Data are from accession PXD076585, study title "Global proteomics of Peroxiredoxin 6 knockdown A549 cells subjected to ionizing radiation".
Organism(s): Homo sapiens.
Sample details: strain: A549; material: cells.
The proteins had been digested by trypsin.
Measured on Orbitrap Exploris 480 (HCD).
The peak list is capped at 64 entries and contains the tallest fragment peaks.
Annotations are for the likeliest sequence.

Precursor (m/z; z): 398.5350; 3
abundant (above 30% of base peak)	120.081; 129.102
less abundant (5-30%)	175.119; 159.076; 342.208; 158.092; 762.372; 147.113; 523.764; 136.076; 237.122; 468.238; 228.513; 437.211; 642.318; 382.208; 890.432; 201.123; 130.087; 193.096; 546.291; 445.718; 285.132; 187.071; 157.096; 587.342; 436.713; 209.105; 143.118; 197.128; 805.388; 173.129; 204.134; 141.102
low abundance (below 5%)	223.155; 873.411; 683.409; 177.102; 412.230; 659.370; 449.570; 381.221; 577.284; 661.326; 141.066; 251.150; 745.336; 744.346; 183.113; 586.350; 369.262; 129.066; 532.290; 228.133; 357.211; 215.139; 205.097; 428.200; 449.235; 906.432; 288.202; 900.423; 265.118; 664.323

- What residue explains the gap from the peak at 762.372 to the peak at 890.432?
  The match is glutamine (Q): gap 128.060, residue mass 128.059.

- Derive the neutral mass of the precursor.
  (m/z − 1.00728) × 3 = 1192.583 Da.

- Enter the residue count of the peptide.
  It has 10 residues.

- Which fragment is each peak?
  147.113: y1 +K, 661.326: y5, 762.372: y6 +T, 890.432: y7 +Q, 445.718: y7 2+, 523.764: y9 2+ +GV, 205.097: b2 +FG, 129.102: y1-H2O, 130.087: y1-NH3, 873.411: y7-NH3, 436.713: y7-H2O 2+, 437.211: y7-NH3 2+, 177.102: a2, 120.081: immonium F

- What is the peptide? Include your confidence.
  * FGVQTDRQDK | 0.99

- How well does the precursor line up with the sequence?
  Against the calculated m/z of 398.5352, the error is -0.4 ppm.

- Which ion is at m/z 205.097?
  Assignment for m/z 205.097: b2, i.e. the first 2 residues (FG), charge 1+.

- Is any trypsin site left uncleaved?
  Missed cleavage count: 1; located after R7.